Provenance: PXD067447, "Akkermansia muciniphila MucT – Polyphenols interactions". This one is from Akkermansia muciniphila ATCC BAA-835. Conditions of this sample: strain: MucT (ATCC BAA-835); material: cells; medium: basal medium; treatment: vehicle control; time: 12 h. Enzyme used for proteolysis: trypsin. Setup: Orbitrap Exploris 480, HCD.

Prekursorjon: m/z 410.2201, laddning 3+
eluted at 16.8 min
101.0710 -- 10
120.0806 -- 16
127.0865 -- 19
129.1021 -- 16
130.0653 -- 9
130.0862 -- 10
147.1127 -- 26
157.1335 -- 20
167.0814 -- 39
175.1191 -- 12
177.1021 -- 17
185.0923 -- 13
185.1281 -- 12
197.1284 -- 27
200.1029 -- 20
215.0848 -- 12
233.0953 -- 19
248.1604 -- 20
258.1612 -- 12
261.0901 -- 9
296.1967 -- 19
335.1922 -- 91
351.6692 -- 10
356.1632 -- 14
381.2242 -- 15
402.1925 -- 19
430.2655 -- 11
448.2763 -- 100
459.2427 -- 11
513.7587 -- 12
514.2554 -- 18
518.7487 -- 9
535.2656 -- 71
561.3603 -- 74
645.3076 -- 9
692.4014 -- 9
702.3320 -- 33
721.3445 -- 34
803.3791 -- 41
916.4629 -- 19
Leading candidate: IAQLTGGEHFR, tentative, 50%; alternatively IAQITGGEHFR, tentative, 50%
Precursor neutral mass: 1227.638 Da
Labelled peaks for the first candidate: 803.3791 is y7 | 702.3320 is y6 | 157.1335 is a2 | 402.1925 is y7++ | 916.4629 is y8 | 514.2554 is y9-NH3++ | 120.0806 is immonium F | 513.7587 is y9-H2O++ | 185.1281 is b2 | 175.1191 is y1 | 459.2427 is y3 | 351.6692 is y6++ | 101.0710 is immonium Q | 645.3076 is y5